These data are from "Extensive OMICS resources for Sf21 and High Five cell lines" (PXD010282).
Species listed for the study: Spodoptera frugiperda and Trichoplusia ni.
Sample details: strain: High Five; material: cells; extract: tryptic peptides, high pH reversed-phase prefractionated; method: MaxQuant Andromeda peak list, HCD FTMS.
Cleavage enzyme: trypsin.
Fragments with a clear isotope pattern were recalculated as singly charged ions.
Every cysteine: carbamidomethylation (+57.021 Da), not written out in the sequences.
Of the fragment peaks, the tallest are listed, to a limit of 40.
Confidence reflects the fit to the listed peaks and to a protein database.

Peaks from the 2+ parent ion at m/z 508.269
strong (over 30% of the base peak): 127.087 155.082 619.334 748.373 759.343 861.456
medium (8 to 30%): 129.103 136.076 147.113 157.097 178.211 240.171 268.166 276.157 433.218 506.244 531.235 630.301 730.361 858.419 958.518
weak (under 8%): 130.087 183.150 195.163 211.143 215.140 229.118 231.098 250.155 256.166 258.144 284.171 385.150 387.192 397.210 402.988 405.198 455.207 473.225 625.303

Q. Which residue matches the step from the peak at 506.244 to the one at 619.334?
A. With a residue mass of 113.084, leucine or isoleucine (L/I) matches the gap of 113.090.

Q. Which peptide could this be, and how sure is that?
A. GPIELTEEK - firm, 99%

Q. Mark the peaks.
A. 748.373 y6, 155.082 b2, 861.456 y7, 127.087 a2, 619.334 y5, 129.103 y1-18, 506.244 y4, 958.518 y8, 730.361 y6-18, 276.157 y2, 268.166 b3, 240.171 a3, 147.113 y1, 258.144 y2-18, 405.198 y3, 183.150 int(PI-28), 473.225 int(ELTE), 211.143 int(PI), 387.192 y3-18, 215.140 int(LT), 130.087 y1-17, 397.210 b4, 231.098 int(TE), 250.155 b3-18